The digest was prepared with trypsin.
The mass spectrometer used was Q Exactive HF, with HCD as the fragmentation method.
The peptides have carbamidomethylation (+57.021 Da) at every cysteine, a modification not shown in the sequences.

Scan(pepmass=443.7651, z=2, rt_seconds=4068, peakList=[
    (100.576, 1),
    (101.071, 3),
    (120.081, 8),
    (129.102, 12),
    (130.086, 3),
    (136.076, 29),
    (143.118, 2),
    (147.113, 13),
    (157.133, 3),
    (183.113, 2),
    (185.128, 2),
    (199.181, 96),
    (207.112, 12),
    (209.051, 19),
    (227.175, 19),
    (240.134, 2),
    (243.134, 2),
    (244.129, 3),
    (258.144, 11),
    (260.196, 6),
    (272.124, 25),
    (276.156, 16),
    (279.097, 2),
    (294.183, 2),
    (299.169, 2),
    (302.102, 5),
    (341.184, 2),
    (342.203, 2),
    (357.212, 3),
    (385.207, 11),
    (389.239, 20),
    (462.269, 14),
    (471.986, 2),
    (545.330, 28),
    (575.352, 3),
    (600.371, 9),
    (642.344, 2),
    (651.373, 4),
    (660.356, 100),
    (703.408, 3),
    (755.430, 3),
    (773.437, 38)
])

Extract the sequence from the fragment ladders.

The precursor m/z of 443.7651 at charge 2+ translates to a neutral mass of 885.516 Da.

The y series is read from the C-terminus and starts from water plus a proton (19.018):
y1 147.113: +128.095 = K
y2 276.156: +129.043 = E
y3 389.239: +113.083 = L/I
y ion 545.330: +156.091 = a gap that may be R, or G + V (this step gives no order)
y ion 660.356: +115.026 = D
y ion 773.437: +113.081 = L/I
What remains between the final y ion and the whole peptide (MH+)? 113.09 = L/I

For the b series, read from the N-terminus and start from a proton (1.007):
b2 227.175: +226.168 = maybe L/I + L/I
b3 342.203: +115.028 = D

What the steps support is LLD[156.091]LEK; they leave the rest open. L = Leu or Ile.

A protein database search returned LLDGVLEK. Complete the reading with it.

The gap of 156.091 is GV, calculated 156.090.
The peptide's calculated mass is 885.517 Da.

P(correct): 99%
What each peak is: y1-H2O = 129.10, y1-NH3 = 130.09, y1 = 147.11, a2 = 199.18, b2 = 227.18, internal-LE = 243.13, y2-H2O = 258.14, internal-DGV = 272.12, y2 = 276.16, b3 = 342.20, internal-LDGV = 385.21, y3 = 389.24, y5 = 545.33, y6-H2O = 642.34, y6 = 660.36, y7-H2O = 755.43, y7 = 773.44